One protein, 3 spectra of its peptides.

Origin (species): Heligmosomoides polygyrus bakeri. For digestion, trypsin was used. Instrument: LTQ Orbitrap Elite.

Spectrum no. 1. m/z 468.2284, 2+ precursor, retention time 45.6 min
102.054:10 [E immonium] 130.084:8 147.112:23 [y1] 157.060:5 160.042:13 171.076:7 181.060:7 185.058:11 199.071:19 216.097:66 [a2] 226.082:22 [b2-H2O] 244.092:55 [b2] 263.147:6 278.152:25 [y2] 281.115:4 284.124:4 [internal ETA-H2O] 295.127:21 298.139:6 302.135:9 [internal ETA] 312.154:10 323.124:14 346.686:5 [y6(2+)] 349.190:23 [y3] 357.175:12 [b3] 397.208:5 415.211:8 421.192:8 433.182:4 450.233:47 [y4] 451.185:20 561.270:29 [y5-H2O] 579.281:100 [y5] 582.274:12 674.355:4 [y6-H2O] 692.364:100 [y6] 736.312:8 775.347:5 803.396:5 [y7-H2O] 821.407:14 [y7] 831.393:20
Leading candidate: NEIETAMK
Chance of being right: 99%
Next best: -

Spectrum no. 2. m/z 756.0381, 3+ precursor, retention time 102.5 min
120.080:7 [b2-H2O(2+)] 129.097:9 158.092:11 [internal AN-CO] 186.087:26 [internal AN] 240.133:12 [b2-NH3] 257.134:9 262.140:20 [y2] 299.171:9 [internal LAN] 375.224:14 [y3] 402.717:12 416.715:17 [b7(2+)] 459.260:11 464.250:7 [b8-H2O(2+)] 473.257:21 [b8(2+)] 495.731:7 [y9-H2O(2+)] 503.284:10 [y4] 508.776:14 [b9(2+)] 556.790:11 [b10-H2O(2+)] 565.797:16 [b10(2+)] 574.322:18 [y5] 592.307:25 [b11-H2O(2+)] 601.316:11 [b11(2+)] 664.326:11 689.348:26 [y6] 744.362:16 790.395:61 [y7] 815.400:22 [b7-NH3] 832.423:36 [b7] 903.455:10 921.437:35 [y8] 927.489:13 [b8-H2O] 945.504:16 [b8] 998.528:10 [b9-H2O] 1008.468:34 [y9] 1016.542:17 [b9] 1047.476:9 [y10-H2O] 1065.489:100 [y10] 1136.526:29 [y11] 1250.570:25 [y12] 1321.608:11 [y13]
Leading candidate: QKEFEGLLANAGSMTDAQIDK
Chance of being right: 99%
Next best: -

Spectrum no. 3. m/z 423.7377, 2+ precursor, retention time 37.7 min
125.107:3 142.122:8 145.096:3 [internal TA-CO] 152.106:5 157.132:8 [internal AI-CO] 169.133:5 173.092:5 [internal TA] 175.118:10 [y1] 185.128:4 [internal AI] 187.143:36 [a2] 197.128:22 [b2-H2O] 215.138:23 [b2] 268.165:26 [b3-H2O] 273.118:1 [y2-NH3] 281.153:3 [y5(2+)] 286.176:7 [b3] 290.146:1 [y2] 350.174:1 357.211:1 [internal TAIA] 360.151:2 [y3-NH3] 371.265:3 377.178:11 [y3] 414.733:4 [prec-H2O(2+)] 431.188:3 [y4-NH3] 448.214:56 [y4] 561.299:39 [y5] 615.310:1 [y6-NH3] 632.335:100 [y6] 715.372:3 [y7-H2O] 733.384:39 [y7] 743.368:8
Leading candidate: LTAIASDR
Chance of being right: 99%
Next best: -

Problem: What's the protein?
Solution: DUF148 domain-containing protein (HPBE_LOCUS24191, A0A183GNC2).

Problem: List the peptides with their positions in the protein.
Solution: QKEFEGLLANAGSMTDAQIDK (34-54), LTAIASDR (107-114), NEIETAMK (138-145).

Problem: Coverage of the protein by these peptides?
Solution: Out of 146 residues, 37; that is 25%.